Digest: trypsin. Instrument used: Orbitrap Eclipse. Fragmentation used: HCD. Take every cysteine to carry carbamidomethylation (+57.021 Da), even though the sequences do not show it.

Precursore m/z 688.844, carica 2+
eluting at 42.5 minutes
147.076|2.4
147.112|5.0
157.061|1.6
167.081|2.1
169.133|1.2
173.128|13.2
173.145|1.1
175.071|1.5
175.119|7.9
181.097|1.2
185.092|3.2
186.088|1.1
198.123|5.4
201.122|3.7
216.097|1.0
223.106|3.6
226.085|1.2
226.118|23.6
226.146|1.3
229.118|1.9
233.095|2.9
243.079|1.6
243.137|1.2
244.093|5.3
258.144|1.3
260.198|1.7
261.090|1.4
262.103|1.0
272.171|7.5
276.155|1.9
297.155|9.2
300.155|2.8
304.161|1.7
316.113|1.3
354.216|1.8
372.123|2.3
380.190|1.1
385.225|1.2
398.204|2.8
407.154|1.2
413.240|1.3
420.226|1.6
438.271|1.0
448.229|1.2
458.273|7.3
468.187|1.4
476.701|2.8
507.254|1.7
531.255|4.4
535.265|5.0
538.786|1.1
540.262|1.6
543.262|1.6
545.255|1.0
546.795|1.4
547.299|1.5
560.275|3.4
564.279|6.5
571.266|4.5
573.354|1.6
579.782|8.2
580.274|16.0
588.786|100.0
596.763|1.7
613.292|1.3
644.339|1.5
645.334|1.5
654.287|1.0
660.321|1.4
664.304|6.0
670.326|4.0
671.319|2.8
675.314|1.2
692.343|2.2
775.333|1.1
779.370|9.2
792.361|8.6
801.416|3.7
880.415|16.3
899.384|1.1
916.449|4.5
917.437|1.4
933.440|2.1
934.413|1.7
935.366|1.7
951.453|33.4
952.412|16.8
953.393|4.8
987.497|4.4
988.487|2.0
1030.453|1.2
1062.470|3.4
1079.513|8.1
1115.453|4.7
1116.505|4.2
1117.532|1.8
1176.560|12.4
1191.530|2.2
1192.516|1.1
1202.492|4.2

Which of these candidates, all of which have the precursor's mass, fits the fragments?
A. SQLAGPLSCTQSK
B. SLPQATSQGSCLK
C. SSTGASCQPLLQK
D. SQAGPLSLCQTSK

The answer is B, SLPQATSQGSCLK. Matched b and y fragment ions: 3 for A, 15 for B, 3 for C and 3 for D.

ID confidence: 99%
Assignments: y_1 = 147.112, y_2 = 260.198, y_3 = 420.226, y_4 = 507.254, y_5 = 564.279, y_6 = 692.343, y_7 = 779.370, y_8 = 880.415, y_9 = 951.453, y_10 = 1079.513, y_10 2+ = 540.262, y_11 = 1176.560, y_11 2+ = 588.786, y_12 2+ = 645.334, b_2 = 201.122, y_6-NH3 = 675.314, y_9-H2O = 933.440, y_10-H2O 2+ = 531.255, y_11-H2O 2+ = 579.782, y_11-NH3 2+ = 580.274, a_2 = 173.128, internal QG = 186.088, internal PQ-CO = 198.123, internal SQ = 216.097, internal PQ = 226.118, internal PQA = 297.155, internal PQAT = 398.204, internal PQATSQ = 613.292
Apparently also in the isolation window: EMEADLQQQER, charge 2, m/z 688.81; its peaks: y_1 = 175.119, b_2 = 261.090, y_2 = 304.161, y_4 = 560.275, y_6 = 801.416, y_7 = 916.449, b_10 = 1202.492